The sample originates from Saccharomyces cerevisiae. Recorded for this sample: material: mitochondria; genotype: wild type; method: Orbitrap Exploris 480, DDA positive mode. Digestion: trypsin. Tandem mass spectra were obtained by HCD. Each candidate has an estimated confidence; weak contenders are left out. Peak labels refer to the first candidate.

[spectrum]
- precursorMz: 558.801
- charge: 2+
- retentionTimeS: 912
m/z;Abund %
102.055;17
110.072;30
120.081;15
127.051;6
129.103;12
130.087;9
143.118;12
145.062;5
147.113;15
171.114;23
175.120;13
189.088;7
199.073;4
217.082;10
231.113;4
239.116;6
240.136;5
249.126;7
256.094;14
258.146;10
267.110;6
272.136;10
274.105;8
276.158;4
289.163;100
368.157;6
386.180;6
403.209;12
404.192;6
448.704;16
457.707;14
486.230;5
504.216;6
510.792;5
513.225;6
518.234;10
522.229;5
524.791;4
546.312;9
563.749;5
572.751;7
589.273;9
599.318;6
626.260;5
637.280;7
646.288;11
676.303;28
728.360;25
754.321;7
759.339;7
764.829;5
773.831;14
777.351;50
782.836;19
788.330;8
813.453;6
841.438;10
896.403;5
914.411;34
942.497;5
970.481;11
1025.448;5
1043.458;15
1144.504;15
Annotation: 147.11 y1; 276.16 y2; 486.23 b4; 599.32 b5; 728.36 b6; 841.44 b7; 970.48 b8; 129.10 y1-H2O; 130.09 y1-NH3; 258.15 y2-H2O; 813.45 a7; 942.50 a8; 102.06 imm E
Best candidate: REAEIELEK
Probability correct: 0.90
Formula: C47H81N13O18
Bonds covered: 5 of 8
From protein: MIOREX complex component 2 (COQ11, Q05892)
Location: 180-188
Taxon: Saccharomyces cerevisiae